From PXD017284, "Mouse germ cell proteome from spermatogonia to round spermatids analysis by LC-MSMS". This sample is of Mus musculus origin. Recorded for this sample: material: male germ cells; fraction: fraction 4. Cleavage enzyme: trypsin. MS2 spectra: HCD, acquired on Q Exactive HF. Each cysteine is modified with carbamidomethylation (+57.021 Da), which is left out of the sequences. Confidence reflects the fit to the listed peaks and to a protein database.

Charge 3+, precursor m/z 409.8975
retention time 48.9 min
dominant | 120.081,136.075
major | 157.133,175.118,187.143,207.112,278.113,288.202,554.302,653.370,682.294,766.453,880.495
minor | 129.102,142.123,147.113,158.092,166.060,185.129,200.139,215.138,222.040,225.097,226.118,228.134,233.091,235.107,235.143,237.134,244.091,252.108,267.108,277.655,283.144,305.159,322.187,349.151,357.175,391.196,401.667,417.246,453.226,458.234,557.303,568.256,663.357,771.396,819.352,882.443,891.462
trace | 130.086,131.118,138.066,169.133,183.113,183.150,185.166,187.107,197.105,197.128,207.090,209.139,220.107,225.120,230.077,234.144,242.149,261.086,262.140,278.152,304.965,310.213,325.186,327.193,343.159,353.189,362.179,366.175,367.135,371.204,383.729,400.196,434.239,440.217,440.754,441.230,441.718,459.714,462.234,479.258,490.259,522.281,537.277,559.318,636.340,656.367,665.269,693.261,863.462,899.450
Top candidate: IAYNLVHELR
Reliability: confident
Other candidates: nothing close
Modified residues: none
Elemental formula: C56H90N16O15
Explained intensity: 41%
Bonds covered: 8 of 9
Protein: Trafficking protein particle complex subunit 11 (Trappc11, B2RXC1)
Species: Mus musculus
Observed mass: 1226.671 Da
Fragment assignments:
  136.075 Y immonium
  157.133 a2
  158.092 y1-NH3
  175.118 y1
  185.129 b2
  277.655 y4++
  288.202 y2
  327.193 y5++
  349.151 internal-AYN
  366.175 internal-VHE
  383.729 y6++
  391.196 internal-YNL
  417.246 y3
  434.239 a4
  440.754 y7++
  462.234 b4
  479.258 internal-LVHE
  522.281 y8++
  537.277 y4-NH3
  554.302 y4
  557.303 b5-H2O
  636.340 y5-NH3
  653.370 y5
  656.367 b6-H2O
  766.453 y6
  863.462 y7-NH3
  880.495 y7
Another precursor seems to contribute: FYVHNDMFR (3+), giving y2 322.187, y3 453.226, y4 568.256, y5 682.294, y6 819.352